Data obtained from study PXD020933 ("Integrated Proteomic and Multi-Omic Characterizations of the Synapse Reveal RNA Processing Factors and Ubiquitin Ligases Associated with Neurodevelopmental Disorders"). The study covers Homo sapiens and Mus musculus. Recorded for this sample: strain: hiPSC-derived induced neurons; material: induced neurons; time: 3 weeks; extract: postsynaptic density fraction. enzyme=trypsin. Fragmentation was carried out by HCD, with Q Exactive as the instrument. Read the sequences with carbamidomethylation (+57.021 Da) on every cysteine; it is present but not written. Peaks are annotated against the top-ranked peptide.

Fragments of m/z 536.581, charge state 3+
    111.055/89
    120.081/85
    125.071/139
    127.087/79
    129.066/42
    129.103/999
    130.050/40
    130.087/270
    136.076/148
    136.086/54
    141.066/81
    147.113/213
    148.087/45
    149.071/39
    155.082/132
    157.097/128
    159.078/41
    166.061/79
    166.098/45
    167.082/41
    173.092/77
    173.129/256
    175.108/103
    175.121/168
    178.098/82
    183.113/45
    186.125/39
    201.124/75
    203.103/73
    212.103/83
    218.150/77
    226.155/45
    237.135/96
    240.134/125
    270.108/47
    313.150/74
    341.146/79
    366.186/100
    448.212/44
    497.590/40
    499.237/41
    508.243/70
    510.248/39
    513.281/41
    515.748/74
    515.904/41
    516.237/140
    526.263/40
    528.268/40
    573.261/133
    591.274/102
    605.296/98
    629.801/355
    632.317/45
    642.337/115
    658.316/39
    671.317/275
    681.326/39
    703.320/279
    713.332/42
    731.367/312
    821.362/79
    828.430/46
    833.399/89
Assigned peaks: 175.121 y1+ | 591.274 y5+ | 515.748 y9++ | 573.261 y10++ | 629.801 y11++ | 703.320 y12++ | 203.103 b2+ | 516.237 y4-H2O+ | 175.108 a2+
Hits: {"TTM[+15.9949]LDRGPEGQACR": "90%"}
Elemental formula: C62H106N22O24S2
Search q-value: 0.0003
From protein: Unconventional myosin-XVIIIa (MYO18A, Q92614)
Position in protein: 238-251
Species: Homo sapiens
Precursor neutral mass: 1606.721 Da